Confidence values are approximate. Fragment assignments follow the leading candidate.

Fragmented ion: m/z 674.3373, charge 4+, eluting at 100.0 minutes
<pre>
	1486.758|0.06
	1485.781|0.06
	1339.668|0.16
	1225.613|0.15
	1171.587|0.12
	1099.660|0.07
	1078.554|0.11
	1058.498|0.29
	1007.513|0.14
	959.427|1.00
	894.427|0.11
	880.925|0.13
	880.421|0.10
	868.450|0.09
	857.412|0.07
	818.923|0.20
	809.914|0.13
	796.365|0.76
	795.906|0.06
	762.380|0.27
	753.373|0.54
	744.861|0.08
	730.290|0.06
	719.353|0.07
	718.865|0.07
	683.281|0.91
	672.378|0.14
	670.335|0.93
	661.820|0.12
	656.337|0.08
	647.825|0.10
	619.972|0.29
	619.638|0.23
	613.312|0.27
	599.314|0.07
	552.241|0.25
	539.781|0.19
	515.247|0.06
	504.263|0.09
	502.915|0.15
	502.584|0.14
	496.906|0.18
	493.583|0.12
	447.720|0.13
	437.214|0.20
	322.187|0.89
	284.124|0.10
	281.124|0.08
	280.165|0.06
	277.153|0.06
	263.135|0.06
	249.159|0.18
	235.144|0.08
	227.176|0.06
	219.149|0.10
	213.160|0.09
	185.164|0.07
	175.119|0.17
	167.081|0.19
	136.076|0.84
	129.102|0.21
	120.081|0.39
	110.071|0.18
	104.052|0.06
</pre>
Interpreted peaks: 104.052 immonium M, 110.071 immonium H, 120.081 immonium F, 136.076 immonium Y, 175.119 y1, 185.164 internal LV-CO, 213.160 internal LV, 249.159 internal YL-CO, 277.153 internal YL, 322.187 y2, 437.214 y3, 447.720 b8++, 504.263 b9++, 515.247 b5, 539.781 b10++, 552.241 y4, 613.312 b11++, 661.820 b12-NH3++, 670.335 b12++, 683.281 y5, 718.865 b13++, 753.373 b20+++, 762.380 b14++, 796.365 y6, 809.914 b15-H2O++, 818.923 b15++, 868.450 b16++, 894.427 b8, 959.427 y7, 1007.513 b9, 1058.498 y8, 1078.554 b10, 1171.587 y9, 1225.613 b11, 1339.668 b12
Putative IDs:
  ADKAELEHIAFNPSLVYLMDDFR (99%)
Mods: none
Monoisotopic mass: 2693.3159 Da
Bond coverage: 16 of 22
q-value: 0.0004
Protein's organism: Mus musculus
Precursor neutral mass: 2693.320 Da
Order taken from the database: A1-E5, L6-H8

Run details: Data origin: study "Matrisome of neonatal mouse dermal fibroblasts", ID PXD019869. Sample origin: Mus musculus. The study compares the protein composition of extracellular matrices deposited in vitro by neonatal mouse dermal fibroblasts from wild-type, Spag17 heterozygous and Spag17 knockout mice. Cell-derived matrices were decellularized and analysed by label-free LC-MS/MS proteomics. Experimental condition: material: extracellular matrix deposited by neonatal dermal fibroblasts; genotype: Spag17 heterozygous; extract: decellularized matrix, urea solubilized, deglycosylated, Lys-C/trypsin digest. Protein cleavage by trypsin. Mass spectrometer used: LTQ Orbitrap Velos.